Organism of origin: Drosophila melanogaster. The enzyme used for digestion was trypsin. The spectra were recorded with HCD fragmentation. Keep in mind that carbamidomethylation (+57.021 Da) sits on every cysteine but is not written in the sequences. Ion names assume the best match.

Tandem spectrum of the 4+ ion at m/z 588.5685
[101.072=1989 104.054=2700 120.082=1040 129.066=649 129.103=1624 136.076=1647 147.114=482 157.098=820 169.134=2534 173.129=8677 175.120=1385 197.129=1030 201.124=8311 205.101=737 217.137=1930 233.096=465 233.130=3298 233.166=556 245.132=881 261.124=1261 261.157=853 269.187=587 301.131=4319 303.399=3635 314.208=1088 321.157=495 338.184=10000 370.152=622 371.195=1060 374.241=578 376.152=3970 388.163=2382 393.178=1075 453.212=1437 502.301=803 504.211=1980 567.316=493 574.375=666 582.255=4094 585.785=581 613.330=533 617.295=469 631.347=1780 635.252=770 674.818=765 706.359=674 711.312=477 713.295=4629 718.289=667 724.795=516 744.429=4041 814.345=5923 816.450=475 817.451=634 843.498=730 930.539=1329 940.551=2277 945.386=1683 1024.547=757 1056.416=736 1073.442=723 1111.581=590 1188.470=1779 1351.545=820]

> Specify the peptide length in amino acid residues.
20 amino acid residues.

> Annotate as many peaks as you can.
147.11 -> y1; 261.16 -> y2; 374.24 -> y3; 502.30 -> y4; 631.35 -> y5; 744.43 -> y6; 843.50 -> y7; 940.55 -> y8; 301.13 -> b2; 388.16 -> b3; 711.31 -> b6; 585.79 -> b10^2; 706.36 -> b12^2; 129.10 -> y1-H2O; 613.33 -> y5-H2O; 370.15 -> b3-H2O; 371.20 -> internal-LEQ; 567.32 -> internal-PVLEQ; 101.07 -> imm. Q; 120.08 -> imm. F; 136.08 -> imm. Y

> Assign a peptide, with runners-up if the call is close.
YHSPPEKPFSLQPVLEQINK
Match confidence: 0.99
Other contenders: none close
Probably co-isolated: SLLPYDQMTMEDYR [z=3] - 175.12 -> y1; 201.12 -> b2; 314.21 -> b3; 338.18 -> y2; 453.21 -> y3; 582.26 -> y4; 713.30 -> y5; 814.35 -> y6; 945.39 -> y7; 1073.44 -> y8; 1188.47 -> y9; 1351.55 -> y10